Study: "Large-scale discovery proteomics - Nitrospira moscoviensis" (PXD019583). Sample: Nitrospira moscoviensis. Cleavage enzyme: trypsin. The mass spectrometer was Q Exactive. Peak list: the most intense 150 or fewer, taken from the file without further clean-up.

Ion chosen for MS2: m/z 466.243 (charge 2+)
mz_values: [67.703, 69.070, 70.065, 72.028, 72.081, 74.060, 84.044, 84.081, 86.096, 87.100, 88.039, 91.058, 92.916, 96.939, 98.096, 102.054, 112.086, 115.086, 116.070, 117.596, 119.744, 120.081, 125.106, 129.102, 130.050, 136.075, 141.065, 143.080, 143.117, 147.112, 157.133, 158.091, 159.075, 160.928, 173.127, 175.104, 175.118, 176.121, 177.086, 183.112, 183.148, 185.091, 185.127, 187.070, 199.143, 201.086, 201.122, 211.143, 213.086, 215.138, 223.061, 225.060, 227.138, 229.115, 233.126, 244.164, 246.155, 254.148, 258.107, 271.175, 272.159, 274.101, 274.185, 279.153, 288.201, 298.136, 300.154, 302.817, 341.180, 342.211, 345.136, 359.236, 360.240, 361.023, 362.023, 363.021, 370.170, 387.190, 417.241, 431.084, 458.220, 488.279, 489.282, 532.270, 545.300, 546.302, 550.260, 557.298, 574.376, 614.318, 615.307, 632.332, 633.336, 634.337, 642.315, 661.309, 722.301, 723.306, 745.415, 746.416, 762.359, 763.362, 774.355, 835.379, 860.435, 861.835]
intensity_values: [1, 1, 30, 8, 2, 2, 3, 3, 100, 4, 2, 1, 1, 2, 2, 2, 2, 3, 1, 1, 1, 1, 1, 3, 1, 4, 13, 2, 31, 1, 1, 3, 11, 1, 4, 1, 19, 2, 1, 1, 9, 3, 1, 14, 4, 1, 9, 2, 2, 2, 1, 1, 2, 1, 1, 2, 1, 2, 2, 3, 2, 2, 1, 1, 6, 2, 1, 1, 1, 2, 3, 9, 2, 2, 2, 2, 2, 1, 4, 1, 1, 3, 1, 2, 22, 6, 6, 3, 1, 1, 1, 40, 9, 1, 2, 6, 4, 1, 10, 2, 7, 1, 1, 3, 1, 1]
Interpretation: ADLSGEAIR [very strong]
Intensity explained: 59% | Organism: Nitrospira moscoviensis | Precursor neutral mass: 930.471 Da
Ion assignments: imm. E-H2O (84.044), imm. L/I (86.096), imm. L/I 13C (87.100), imm. D (88.039), imm. E (102.054), imm. R-NH3 (112.086), internal AI-CO (157.133), y1-NH3+ (158.091), a2+ (159.075), internal LS-CO (173.127), y1+ (175.118), y1+ 13C (176.121), internal LS-H2O (183.112), internal AI (185.127), b2+ (187.070), internal EA (201.086), internal LS (201.122), internal DL (229.115), internal GEA (258.107), y2-NH3+ (271.175), a3+ (272.159), internal SGE (274.101), y2+ (288.201), b3+ (300.154), y3-NH3+ (342.211), internal SGEA (345.136), y3+ (359.236), y3+ 13C (360.240), y4+ (488.279), y4+ 13C (489.282), y5+ (545.300), y5+ 13C (546.302), y6-H2O+ (614.318), y6-NH3+ (615.307), y6+ (632.332), y6+ 13C (633.336), y6+ 13C2 (634.337), y7+ (745.415), y7+ 13C (746.416), y8+ (860.435)